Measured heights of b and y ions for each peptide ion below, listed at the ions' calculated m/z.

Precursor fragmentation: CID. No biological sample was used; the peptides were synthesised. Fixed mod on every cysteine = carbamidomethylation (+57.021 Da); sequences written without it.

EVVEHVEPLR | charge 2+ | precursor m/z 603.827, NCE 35
<pre>
peak 229.118 16.7 (b2)
peak 328.187 5.6 (b3)
peak 375.716 66.7 (y6++)
peak 385.256 88.9 (y3)
peak 440.238 22.2 (y7++)
peak 457.229 5.6 (b4)
peak 489.772 100.0 (y8++)
peak 514.298 88.9 (y4)
peak 539.306 22.2 (y9++)
peak 613.367 83.3 (y5)
peak 693.357 38.9 (b6)
peak 750.426 88.9 (y6)
peak 822.399 44.4 (b7)
peak 879.468 50.0 (y7)
peak 978.537 27.8 (y8)
peak 1032.536 11.1 (b9)
</pre>

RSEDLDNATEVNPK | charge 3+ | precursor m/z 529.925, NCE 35
<pre>
peak 229.142 1.0 (y4++)
peak 244.140 8.0 (b2)
peak 301.151 2.0 (b5++)
peak 344.187 29.0 (y6++)
peak 358.208 22.0 (y3)
peak 373.183 1.0 (b3)
peak 379.706 5.0 (y7++)
peak 415.686 14.0 (b7++)
peak 451.204 100.0 (b8++)
peak 457.277 41.0 (y4)
peak 488.210 13.0 (b4)
peak 494.241 4.0 (y9++)
peak 501.728 36.0 (b9++)
peak 566.249 16.0 (b10++)
peak 586.320 38.0 (y5)
peak 601.294 16.0 (b5)
peak 615.784 17.0 (b11++)
peak 672.805 16.0 (b12++)
peak 687.367 69.0 (y6)
peak 716.321 26.0 (b6)
peak 758.404 5.0 (y7)
peak 830.364 16.0 (b7)
peak 872.447 2.0 (y8)
peak 901.401 14.0 (b8)
peak 1131.491 1.0 (b10)
</pre>

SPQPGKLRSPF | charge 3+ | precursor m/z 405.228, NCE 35
<pre>
peak 166.086 2.2 (y1)
peak 185.092 7.5 (b2)
peak 263.139 2.2 (y2)
peak 310.182 2.2 (y5++)
peak 313.151 2.2 (b3)
peak 350.171 4.3 (y3)
peak 374.229 2.2 (y6++)
peak 432.756 2.2 (b8++)
peak 451.266 100.0 (y8++)
peak 467.225 2.2 (b5)
peak 476.272 2.2 (b9++)
peak 506.272 63.4 (y4)
peak 515.296 24.7 (y9++)
peak 524.799 3.2 (b10++)
peak 563.822 33.3 (y10++)
peak 619.356 4.3 (y5)
peak 901.525 1.1 (y8)
</pre>

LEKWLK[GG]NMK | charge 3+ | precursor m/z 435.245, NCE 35
<pre>
peak 147.113 1.0 (y1)
peak 196.602 2.0 (y3++)
peak 243.134 10.0 (b2)
peak 278.153 2.0 (y2)
peak 317.671 2.0 (y4++)
peak 371.229 1.0 (b3)
peak 374.213 2.0 (y5++)
peak 392.196 4.0 (y3)
peak 456.769 2.0 (b6++)
peak 467.252 2.0 (y6++)
peak 513.790 1.0 (b7++)
peak 531.300 70.0 (y7++)
peak 557.308 2.0 (b4)
peak 579.310 3.0 (b8++)
peak 595.821 100.0 (y8++)
peak 634.334 4.0 (y4)
peak 670.392 3.0 (b5)
peak 933.497 2.0 (y6)
</pre>

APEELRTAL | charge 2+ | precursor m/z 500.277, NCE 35
<pre>
peak 169.097 5.0 (b2)
peak 203.139 1.0 (y2)
peak 298.140 5.0 (b3)
peak 304.187 1.0 (y3)
peak 399.211 8.0 (b7++)
peak 416.232 2.0 (y7++)
peak 427.182 7.0 (b4)
peak 434.730 39.0 (b8++)
peak 460.288 11.0 (y4)
peak 464.759 100.0 (y8++)
peak 540.266 3.0 (b5)
peak 573.372 14.0 (y5)
peak 696.367 5.0 (b6)
peak 702.414 15.0 (y6)
peak 797.415 3.0 (b7)
peak 831.457 21.0 (y7)
peak 868.452 7.0 (b8)
</pre>